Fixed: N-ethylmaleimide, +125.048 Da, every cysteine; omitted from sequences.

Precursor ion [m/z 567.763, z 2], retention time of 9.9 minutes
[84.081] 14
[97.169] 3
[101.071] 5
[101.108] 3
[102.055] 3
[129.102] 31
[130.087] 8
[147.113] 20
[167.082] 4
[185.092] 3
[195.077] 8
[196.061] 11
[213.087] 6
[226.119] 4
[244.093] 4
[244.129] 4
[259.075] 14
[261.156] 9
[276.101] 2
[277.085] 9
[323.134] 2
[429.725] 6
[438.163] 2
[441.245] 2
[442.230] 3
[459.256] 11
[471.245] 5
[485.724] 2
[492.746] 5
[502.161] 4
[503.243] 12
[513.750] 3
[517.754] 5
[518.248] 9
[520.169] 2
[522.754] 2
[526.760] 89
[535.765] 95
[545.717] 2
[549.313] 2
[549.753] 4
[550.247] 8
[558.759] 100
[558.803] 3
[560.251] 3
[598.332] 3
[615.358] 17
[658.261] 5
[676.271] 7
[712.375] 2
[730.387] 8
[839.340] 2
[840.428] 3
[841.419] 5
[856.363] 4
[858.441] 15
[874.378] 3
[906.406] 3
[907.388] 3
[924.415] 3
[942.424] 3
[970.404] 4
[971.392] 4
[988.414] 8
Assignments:
| m/z | ion |
|---|---|
| 147.113 | y1 +K |
| 261.156 | y2 +N |
| 459.256 | y4 +PT |
| 615.358 | y5 +R |
| 730.387 | y6 +D |
| 858.441 | y7 +Q |
| 429.725 | y7^2 |
| 503.243 | y8^2 +M[Oxidation] |
| 277.085 | b2 +EM[Oxidation] |
| 520.169 | b4 +QD |
| 676.271 | b5 +R |
| 874.378 | b7 +PT |
| 988.414 | b8 +N |
| 129.102 | y1-18 |
| 130.087 | y1-17 |
| 244.129 | y2-17 |
| 441.245 | y4-18 |
| 442.230 | y4-17 |
| 598.332 | y5-17 |
| 712.375 | y6-18 |
| 840.428 | y7-18 |
| 841.419 | y7-17 |
| 471.245 | y8-64^2 |
| 213.087 | b2-64 |
| 259.075 | b2-18 |
| 502.161 | b4-18 |
| 658.261 | b5-18 |
| 856.363 | b7-18 |
| 924.415 | b8-64 |
| 970.404 | b8-18 |
| 971.392 | b8-17 |
| 102.055 | a1 |
| 535.765 | p-64^2 |
| 558.759 | p-18^2 |
| 244.093 | internal QD |
| 276.101 | internal M[Oxidation]Q |
| 84.081 | imm. K-17 |
| 101.071 | imm. Q |
| 101.108 | imm. K |
Best match: EM[Oxidation]QDRPTNK, almost certain
Monoisotopic mass: 1133.5135 Da
Share of listed intensity explained: 72%
Backbone bonds with an ion: 7 of 8
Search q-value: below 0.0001
Stretches of unproven order: P6-T7

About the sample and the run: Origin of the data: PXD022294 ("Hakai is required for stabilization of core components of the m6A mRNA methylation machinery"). Species sampled: Drosophila melanogaster. Sample conditions: strain: S2R+; material: cells; genotype: control knockdown (lacZ dsRNA). Protein digestion was performed with trypsin. Acquisition: HCD on Q Exactive Plus.